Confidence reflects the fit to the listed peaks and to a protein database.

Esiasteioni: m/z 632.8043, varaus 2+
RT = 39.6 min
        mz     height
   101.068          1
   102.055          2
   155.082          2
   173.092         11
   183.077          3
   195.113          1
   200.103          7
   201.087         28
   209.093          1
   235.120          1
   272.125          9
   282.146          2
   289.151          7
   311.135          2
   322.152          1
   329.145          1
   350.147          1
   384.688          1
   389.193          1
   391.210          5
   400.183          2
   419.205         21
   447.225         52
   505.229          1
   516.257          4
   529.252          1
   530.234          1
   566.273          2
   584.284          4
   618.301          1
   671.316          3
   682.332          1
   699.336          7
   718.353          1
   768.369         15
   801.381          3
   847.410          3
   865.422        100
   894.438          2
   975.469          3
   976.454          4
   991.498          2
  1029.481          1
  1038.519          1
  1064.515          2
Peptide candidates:
- AEAQPPSHPPSF (confidence 0.99)
Modified residues: none
Elemental formula: C57H81N15O18
Mass error: +4.5 ppm
Matched intensity: 87%
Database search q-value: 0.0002
Taxon: Homo sapiens
Precursor neutral mass: 1263.594 Da
Ion assignments: 102.055 E immonium | 173.092 a(2) | 183.077 b(2)-18 | 195.113 PP internal | 200.103 AQ internal | 201.087 b(2) | 235.120 HP internal | 272.125 b(3) | 282.146 PPS internal | 311.135 EAQ-18 internal | 322.152 PSH internal | 329.145 EAQ internal | 384.688 y(7)^2+ | 400.183 b(4) | 419.205 PPSH internal | 447.225 y(4) | 516.257 PPSHP internal | 566.273 y(5)-18 | 584.284 y(5) | 671.316 y(6) | 768.369 y(7) | 847.410 y(8)-18 | 865.422 y(8) | 975.469 y(9)-18 | 976.454 y(9)-17 | 1064.515 y(10)

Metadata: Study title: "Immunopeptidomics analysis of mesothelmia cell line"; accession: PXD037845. Sample source (organism): Homo sapiens. Cryomilled cells lysed in IGEPAL buffer; HLA-I complexes captured with W6/32 antibody, eluted with 10% acetic acid, RP-HPLC fractionated into 48 fractions concatenated to 10; nanoLC C18 Orbitrap Fusion DDA, HCD, no enzyme. Protease digestion: not performed. Instrument | Orbitrap Fusion.